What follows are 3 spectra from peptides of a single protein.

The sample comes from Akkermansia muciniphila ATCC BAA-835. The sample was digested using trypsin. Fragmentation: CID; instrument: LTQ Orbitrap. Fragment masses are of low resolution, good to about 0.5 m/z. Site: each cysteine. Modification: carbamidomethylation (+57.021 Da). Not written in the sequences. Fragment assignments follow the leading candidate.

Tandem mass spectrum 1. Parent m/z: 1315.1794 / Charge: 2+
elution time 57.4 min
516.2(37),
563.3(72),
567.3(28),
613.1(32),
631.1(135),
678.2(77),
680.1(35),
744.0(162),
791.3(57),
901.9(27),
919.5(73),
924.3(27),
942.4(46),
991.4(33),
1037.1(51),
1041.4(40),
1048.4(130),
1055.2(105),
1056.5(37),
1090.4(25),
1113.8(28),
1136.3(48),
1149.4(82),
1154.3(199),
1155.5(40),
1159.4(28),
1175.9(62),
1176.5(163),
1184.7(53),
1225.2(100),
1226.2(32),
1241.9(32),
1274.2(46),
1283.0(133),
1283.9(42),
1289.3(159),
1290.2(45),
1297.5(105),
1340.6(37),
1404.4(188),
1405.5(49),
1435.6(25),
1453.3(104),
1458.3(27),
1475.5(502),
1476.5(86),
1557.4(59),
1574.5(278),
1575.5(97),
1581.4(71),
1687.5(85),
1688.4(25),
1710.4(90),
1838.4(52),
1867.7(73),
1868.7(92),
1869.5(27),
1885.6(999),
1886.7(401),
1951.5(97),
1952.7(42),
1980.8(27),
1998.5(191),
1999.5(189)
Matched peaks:
678.2 → y6
1289.3 → y11
1404.4 → y12 +D
1475.5 → y13 +A
1574.5 → y14 +V
1687.5 → y15 +L
1885.6 → y17 +PT
1113.8 → y20^2+ +IDL
1149.4 → y21^2+ +A
1184.7 → y22^2+ +A
631.1 → b6
744.0 → b7 +L
942.4 → b9 +PT
1055.2 → b10 +L
1154.3 → b11 +V
1340.6 → b13 +AD
1453.3 → b14 +L
1581.4 → b15 +Q
1710.4 → b16 +E
1458.3 → y13-17
1557.4 → y14-17
1867.7 → y17-18
1868.7 → y17-17
1980.8 → y18-18
613.1 → b6-18
924.3 → b9-18
1037.1 → b10-18
1136.3 → b11-18
1435.6 → b14-18
1048.4 → y9 or y19-18^2+
1155.5 → b11 M+1
1290.2 → y11 M+1
1405.5 → y12 M+1
1476.5 → y13 M+1
1575.5 → y14 M+1
1688.4 → y15 M+1
1869.5 → y17-17 M+1
1886.7 → y17 M+1
Match: M(ox)LAAIDLPTLVADLQEQLDNTNSK
Conf.: 99%
Next best: none in contention

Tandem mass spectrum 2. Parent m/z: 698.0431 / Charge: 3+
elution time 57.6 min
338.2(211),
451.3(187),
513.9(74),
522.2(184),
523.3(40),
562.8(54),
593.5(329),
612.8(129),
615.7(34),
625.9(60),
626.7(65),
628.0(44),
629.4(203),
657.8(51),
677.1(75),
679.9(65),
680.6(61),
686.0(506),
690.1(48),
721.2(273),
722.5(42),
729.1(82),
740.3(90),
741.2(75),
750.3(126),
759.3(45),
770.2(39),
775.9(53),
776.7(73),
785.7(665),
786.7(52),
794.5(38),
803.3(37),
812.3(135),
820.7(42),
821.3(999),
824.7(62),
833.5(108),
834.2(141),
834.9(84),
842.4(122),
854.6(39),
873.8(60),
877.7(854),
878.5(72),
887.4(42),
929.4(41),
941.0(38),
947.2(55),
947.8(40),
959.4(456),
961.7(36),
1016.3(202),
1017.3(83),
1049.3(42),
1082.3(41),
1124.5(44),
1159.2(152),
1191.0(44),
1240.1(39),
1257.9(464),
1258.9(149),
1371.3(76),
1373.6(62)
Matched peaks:
338.2 → y2 +YR
451.3 → y3 +L
522.2 → y4 +A
593.5 → y5 +A
721.2 → y6 +Q
834.2 → y7 +I
625.9 → y11^2+
690.1 → y12^2+ +Q
740.3 → y13^2+ +T
833.5 → y14^2+ +W
842.4 → b7
686.0 → b12^2+
750.3 → b13^2+ +Q
785.7 → b14^2+ +A
821.3 → b15^2+ +A
877.7 → b16^2+ +L
959.4 → b17^2+ +Y
812.3 → b15-18^2+
523.3 → y4 M+1
Match: VVDIWTQTTDVIQAALYR
Conf.: 99%
Next best: none in contention

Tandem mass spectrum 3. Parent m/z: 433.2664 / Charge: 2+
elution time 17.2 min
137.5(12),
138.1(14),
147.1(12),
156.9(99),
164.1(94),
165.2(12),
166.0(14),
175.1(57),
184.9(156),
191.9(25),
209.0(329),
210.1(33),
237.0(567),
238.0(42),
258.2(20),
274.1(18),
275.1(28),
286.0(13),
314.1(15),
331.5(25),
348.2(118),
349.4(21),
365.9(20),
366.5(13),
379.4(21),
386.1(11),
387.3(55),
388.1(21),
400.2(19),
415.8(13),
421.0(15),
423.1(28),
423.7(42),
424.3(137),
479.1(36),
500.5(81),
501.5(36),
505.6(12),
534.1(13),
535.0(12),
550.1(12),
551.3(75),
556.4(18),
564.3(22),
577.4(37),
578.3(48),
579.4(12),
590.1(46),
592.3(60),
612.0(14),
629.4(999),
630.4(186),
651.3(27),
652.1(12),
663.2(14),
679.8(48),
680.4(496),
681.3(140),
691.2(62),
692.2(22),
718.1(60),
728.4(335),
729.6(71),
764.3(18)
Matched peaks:
175.1 → y1 +R
387.3 → y3 +IV
500.5 → y4 +I
629.4 → y5 +E
728.4 → y6 +V
237.0 → b2 +HV
479.1 → b4 +EI
592.3 → b5 +I
691.2 → b6 +V
348.2 → b3-18
209.0 → a2
564.3 → a5
424.3 → p-18^2+
501.5 → y4 M+1
630.4 → y5 M+1
692.2 → b6 M+1
Match: HVEIIVR
Conf.: 99%
Next best: none in contention

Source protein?
DNA-directed RNA polymerase subunit beta' (rpoC, B2UQY1).

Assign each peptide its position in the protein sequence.
MLAAIDLPTLVADLQEQLDNTNSK (192-215), VVDIWTQTTDVIQAALYR (693-710), HVEIIVR (1243-1249).

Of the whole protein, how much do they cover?
The coverage comes to 49 of 1398 residues, or 4%.